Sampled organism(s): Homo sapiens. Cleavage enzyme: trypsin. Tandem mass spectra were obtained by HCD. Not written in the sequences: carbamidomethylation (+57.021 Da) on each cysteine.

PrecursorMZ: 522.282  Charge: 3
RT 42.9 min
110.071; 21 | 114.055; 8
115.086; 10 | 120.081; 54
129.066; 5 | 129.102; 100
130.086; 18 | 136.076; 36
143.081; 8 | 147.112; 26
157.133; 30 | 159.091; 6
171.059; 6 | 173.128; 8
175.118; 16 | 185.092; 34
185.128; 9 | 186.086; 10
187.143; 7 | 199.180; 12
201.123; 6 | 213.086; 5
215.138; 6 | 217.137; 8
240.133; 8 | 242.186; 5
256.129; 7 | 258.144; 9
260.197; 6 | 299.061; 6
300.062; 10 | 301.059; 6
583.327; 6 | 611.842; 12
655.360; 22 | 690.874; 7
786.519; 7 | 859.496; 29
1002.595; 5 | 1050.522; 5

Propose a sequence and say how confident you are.
(+42.01)-AAASGYTDLREKLK [confident, 99%]

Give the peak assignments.
114.06	b(1)
129.10	y(1)-H2O
130.09	y(1)-NH3
136.08	imm Y
147.11	y(1)
185.09	b(2)
242.19	y(2)-H2O
256.13	b(3)
260.20	y(2)
583.33	y(9) 2+
611.84	y(10) 2+
655.36	y(11) 2+
690.87	y(12) 2+
786.52	y(6)
1002.60	y(8)

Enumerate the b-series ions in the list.
b1, b2 and b3.

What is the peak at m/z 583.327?
m/z 583.327 is identified as y(9) 2+, representing the last 9 residues (YTDLREKLK), charge 2+.

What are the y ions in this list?
y1, y2, y6, y8, y9, y10, y11 and y12.